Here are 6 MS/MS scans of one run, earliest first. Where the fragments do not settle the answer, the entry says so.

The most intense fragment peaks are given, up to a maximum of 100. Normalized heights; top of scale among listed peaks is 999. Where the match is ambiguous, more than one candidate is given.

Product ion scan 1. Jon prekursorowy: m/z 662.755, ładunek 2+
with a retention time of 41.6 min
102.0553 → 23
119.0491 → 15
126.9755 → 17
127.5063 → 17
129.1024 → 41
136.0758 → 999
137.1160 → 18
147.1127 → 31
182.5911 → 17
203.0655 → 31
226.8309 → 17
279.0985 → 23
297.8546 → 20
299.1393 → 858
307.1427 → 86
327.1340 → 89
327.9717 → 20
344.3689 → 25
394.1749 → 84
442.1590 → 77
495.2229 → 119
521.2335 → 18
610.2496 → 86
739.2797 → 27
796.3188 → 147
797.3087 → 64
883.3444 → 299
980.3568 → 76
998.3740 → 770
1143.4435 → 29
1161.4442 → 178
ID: YYDSGEDTSC[Carbamidomethyl]K (99%)
Molecular formula: C54H77N13O24S; Taxon: Homo sapiens
Fragment annotation: 147.1127 is y1 | 307.1427 is y2 | 394.1749 is y3 | 495.2229 is y4 | 610.2496 is y5 | 796.3188 is y7 | 883.3444 is y8 | 998.3740 is y9 | 1161.4442 is y10 | 327.1340 is b2 | 442.1590 is b3 | 129.1024 is y1-H2O | 980.3568 is y9-H2O | 299.1393 is a2 | 203.0655 is int DS | 279.0985 is int YD | 102.0553 is immonium E | 136.0758 is immonium Y

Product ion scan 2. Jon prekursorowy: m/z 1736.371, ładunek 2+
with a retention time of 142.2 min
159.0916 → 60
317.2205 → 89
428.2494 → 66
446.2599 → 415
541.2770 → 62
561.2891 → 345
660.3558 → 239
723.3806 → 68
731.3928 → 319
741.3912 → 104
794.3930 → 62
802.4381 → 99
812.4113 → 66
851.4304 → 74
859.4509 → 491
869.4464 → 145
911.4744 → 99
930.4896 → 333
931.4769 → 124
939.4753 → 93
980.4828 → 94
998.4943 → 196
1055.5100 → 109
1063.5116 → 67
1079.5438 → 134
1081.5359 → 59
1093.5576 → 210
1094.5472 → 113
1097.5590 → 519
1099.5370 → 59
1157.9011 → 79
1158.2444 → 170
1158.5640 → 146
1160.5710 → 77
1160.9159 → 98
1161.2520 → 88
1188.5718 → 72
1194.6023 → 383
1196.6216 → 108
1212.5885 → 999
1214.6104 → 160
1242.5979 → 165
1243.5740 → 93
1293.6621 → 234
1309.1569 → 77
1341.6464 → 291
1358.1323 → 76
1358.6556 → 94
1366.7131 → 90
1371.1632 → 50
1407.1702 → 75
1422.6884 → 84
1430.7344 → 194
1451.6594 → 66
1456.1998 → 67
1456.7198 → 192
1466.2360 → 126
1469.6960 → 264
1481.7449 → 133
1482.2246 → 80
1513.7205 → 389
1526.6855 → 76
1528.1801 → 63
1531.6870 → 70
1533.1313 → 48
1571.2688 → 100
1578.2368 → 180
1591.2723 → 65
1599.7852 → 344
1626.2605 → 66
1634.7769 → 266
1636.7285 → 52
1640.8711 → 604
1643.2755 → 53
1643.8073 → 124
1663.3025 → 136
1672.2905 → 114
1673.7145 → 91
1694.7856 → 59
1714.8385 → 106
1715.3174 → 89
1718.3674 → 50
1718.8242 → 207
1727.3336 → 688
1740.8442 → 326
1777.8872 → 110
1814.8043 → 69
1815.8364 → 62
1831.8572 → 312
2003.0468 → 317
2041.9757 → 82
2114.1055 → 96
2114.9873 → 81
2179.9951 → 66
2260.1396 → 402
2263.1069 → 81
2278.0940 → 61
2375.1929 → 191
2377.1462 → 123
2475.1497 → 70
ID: WSGPLSLQEVDEQPQHPLHVTYAGAAVDELGK (98%)
Molecular formula: C155H235N41O50; Taxon: Homo sapiens
Fragment annotation: 317.2205 is y3 | 446.2599 is y4 | 561.2891 is y5 | 660.3558 is y6 | 731.3928 is y7 | 802.4381 is y8 | 859.4509 is y9 | 930.4896 is y10 | 1093.5576 is y11 | 1194.6023 is y12 | 1293.6621 is y13 | 1430.7344 is y14 | 1640.8711 is y16 | 2003.0468 is y19 | 2260.1396 is y21 | 2375.1929 is y22 | 1422.6884 is y26^2+ | 1466.2360 is y27^2+ | 1571.2688 is y29^2+ | 1599.7852 is y30^2+ | 541.2770 is b5 | 741.3912 is b7 | 869.4464 is b8 | 998.4943 is b9 | 1097.5590 is b10 | 1212.5885 is b11 | 1341.6464 is b12 | 1469.6960 is b13 | 1694.7856 is b15 | 1831.8572 is b16 | 2041.9757 is b18 | 2278.0940 is b20 | 1371.1632 is b25^2+ | 1456.1998 is b27^2+ | 1513.7205 is b28^2+ | 1578.2368 is b29^2+ | 1634.7769 is b30^2+ | 1663.3025 is b31^2+ | 428.2494 is y4-H2O | 812.4113 is y16-NH3^2+ | 2114.1055 is y20-NH3 | 1591.2723 is y30-NH3^2+ | 723.3806 is b7-H2O | 851.4304 is b8-H2O | 980.4828 is b9-H2O | 1079.5438 is b10-H2O | 1451.6594 is b13-H2O | 1814.8043 is b16-NH3 | 1081.5359 is b19-NH3^2+ | 1626.2605 is b30-NH3^2+ | 1727.3336 is precursor-H2O^2+ | 159.0916 is immonium W

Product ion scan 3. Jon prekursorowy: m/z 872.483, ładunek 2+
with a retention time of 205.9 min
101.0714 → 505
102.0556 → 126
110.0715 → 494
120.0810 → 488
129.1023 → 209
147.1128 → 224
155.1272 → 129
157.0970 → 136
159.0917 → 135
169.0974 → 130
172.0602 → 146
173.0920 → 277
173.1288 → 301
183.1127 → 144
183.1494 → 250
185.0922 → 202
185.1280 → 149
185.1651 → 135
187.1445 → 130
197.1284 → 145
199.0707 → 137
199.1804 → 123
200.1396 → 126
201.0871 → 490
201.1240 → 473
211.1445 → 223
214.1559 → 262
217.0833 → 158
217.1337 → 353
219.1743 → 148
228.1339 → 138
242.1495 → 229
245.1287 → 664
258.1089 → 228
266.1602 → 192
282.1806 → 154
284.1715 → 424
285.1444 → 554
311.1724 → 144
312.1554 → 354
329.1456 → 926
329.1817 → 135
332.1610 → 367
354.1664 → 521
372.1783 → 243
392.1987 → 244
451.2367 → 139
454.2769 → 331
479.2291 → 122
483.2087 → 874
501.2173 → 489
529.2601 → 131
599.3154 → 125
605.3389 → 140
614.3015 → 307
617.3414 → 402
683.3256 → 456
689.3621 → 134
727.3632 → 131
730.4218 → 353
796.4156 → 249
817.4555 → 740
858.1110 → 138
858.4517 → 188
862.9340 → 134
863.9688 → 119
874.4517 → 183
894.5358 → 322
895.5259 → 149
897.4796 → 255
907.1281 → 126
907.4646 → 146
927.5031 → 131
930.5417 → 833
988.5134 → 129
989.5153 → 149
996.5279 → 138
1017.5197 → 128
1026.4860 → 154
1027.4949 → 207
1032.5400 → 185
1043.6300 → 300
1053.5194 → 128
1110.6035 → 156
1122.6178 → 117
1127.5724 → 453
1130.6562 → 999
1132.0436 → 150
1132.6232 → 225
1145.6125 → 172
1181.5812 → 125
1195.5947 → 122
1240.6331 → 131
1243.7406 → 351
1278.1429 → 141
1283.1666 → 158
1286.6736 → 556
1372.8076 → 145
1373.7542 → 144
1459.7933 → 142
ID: [Acetyl]-ELSELSLLSLYGIHK (99%)
Molecular formula: C80H130N18O25; Taxon: Homo sapiens
Fragment annotation: 147.1128 is y1 | 284.1715 is y2 | 454.2769 is y4 | 617.3414 is y5 | 730.4218 is y6 | 817.4555 is y7 | 930.5417 is y8 | 1043.6300 is y9 | 1130.6562 is y10 | 1243.7406 is y11 | 172.0602 is b1 | 285.1444 is b2 | 372.1783 is b3 | 501.2173 is b4 | 614.3015 is b5 | 927.5031 is b8 | 129.1023 is y1-H2O | 266.1602 is y2-H2O | 354.1664 is b3-H2O | 483.2087 is b4-H2O | 683.3256 is b6-H2O | 796.4156 is b7-H2O | 996.5279 is b9-H2O | 863.9688 is precursor-NH3^2+ | 102.0556 is immonium E | 110.0715 is immonium H

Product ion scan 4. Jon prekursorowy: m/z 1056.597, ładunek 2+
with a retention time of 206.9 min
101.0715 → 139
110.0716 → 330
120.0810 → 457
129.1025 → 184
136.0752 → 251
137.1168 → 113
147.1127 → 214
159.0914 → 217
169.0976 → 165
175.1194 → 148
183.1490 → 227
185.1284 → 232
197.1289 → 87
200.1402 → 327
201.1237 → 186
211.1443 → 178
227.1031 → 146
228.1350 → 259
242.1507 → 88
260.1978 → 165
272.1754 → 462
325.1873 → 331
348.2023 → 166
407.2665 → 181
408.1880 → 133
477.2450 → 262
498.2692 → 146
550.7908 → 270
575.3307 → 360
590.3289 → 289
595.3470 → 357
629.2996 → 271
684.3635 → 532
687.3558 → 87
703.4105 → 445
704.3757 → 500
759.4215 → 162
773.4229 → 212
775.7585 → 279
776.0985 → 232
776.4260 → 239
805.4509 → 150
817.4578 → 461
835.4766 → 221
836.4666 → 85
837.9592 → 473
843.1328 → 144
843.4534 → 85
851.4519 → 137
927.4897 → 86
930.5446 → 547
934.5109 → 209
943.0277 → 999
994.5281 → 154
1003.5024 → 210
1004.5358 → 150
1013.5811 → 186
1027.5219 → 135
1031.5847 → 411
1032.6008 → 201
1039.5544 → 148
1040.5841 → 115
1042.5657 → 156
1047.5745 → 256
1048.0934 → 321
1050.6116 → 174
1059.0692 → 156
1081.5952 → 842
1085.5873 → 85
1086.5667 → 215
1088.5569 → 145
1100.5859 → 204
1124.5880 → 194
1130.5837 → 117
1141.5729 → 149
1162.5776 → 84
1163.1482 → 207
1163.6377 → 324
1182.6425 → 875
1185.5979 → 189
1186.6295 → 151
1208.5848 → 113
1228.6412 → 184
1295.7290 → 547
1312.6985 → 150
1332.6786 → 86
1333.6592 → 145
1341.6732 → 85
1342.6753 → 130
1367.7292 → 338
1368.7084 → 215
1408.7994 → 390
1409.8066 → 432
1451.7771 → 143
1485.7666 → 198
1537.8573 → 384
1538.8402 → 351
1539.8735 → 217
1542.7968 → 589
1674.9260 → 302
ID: NLPLHELITPEFISTFIK (99%)
Molecular formula: C101H158N22O27; Taxon: Homo sapiens
Fragment annotation: 147.1127 is y1 | 260.1978 is y2 | 407.2665 is y3 | 595.3470 is y5 | 1081.5952 is y9 | 1182.6425 is y10 | 1295.7290 is y11 | 1408.7994 is y12 | 1537.8573 is y13 | 1674.9260 is y14 | 837.9592 is y14^2+ | 943.0277 is y16^2+ | 228.1350 is b2 | 325.1873 is b3 | 575.3307 is b5 | 704.3757 is b6 | 817.4578 is b7 | 930.5446 is b8 | 1031.5847 is b9 | 759.4215 is b13^2+ | 129.1025 is y1-H2O | 934.5109 is y16-NH3^2+ | 1013.5811 is b9-H2O | 200.1402 is a2 | 183.1490 is int LP-CO | 201.1237 is int IS | 211.1443 is int LP | 227.1031 is int PE | 348.2023 is int PLH | 477.2450 is int PLHE | 590.3289 is int PLHEL | 703.4105 is int PLHELI | 110.0716 is immonium H | 120.0810 is immonium F | 1409.8066 is y12 isotope

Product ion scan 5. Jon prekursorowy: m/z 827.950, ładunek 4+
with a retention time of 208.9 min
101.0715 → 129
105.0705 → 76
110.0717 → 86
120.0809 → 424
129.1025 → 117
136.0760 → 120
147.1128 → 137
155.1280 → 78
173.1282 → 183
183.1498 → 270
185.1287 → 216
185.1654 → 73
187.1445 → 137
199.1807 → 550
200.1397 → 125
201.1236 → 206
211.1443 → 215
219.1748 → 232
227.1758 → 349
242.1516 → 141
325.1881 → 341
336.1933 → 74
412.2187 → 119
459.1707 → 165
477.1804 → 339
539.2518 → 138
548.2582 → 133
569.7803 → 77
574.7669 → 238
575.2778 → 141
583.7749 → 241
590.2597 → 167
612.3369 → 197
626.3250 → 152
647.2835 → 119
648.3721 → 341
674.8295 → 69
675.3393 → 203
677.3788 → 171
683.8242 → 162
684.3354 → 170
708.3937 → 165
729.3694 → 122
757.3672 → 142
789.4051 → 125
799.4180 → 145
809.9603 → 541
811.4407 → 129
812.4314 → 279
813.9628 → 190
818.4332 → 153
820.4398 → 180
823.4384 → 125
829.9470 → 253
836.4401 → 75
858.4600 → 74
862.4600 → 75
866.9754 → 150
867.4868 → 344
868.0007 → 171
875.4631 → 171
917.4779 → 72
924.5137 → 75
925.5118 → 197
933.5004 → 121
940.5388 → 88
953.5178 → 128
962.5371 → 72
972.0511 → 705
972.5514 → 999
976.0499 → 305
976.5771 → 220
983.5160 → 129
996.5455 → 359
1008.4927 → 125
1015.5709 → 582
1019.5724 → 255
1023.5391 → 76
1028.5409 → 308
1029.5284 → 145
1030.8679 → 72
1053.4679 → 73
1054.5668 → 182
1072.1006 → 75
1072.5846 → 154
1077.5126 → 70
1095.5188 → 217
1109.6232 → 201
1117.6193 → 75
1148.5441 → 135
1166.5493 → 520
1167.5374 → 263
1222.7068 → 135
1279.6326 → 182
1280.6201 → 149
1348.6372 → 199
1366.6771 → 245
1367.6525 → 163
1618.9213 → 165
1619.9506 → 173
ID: LLGTQHGEGN[Deamidated]SALSPLNPGELLIALHNIDSVK (75%) or LLGTQ[Deamidated]HGEGNSALSPLNPGELLIALHNIDSVK (10%)
Taxon: Homo sapiens
Fragment annotation (first sequence): 147.1128 is y1 | 812.4314 is y7 | 925.5118 is y8 | 996.5455 is y9 | 1109.6232 is y10 | 1222.7068 is y11 | 1618.9213 is y15 | 809.9603 is y15^2+ | 866.9754 is y16^2+ | 972.0511 is y18^2+ | 648.3721 is y18^3+ | 1015.5709 is y19^2+ | 677.3788 is y19^3+ | 1072.1006 is y20^2+ | 227.1758 is b2 | 836.4401 is b8 | 1008.4927 is b10 | 1095.5188 is b11 | 548.2582 is b11^2+ | 1166.5493 is b12 | 583.7749 is b12^2+ | 1279.6326 is b13 | 1366.6771 is b14 | 683.8242 is b14^2+ | 129.1025 is y1-H2O | 858.4600 is y16-NH3^2+ | 1077.5126 is b11-H2O | 539.2518 is b11-H2O^2+ | 1148.5441 is b12-H2O | 574.7669 is b12-H2O^2+ | 1348.6372 is b14-H2O | 674.8295 is b14-H2O^2+ | 199.1807 is a2 | 823.4384 is precursor-H2O^4+ | 173.1282 is int LS-CO | 183.1498 is int PL-CO | 185.1287 is int AL | 201.1236 is int LS | 211.1443 is int PL | 325.1881 is int PLN | 412.2187 is int SPLN | 101.0715 is immonium Q | 110.0717 is immonium H | 972.5514 is y18^2+ isotope

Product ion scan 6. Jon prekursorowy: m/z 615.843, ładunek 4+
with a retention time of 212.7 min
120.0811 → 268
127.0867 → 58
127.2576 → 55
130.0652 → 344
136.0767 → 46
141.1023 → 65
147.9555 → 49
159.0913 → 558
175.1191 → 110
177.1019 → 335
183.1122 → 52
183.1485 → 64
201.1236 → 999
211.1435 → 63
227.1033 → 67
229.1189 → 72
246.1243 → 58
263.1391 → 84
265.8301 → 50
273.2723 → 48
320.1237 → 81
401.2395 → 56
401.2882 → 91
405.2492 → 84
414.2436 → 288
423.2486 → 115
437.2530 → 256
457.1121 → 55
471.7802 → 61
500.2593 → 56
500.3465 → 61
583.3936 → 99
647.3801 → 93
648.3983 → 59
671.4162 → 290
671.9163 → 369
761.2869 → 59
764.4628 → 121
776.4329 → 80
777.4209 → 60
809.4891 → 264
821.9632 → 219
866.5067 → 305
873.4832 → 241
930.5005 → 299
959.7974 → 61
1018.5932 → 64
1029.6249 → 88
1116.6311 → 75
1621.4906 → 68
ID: DLPPSVHLLTLASWGPEM[Oxidation]VLLR (90%)
Molecular formula: C113H182N28O31S; Taxon: Homo sapiens
Fragment annotation: 175.1191 is y1 | 401.2882 is y3 | 500.3465 is y4 | 647.3801 is y5 | 776.4329 is y6 | 873.4832 is y7 | 437.2530 is y7^2+ | 930.5005 is y8 | 1116.6311 is y20^2+ | 229.1189 is b2 | 583.3936 is y5-CH4SO | 809.4891 is y7-CH4SO | 405.2492 is y7-CH4SO^2+ | 866.5067 is y8-CH4SO | 201.1236 is a2 | 159.0913 is immonium W

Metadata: Taxon: Homo sapiens. Conditions of this sample: material: FFPE prostate tissue; extract: whole cell protein extract; method: super-SILAC spike-in, SAX fractionation, Q Exactive. Proteins were digested with trypsin. Precursors were fragmented using HCD.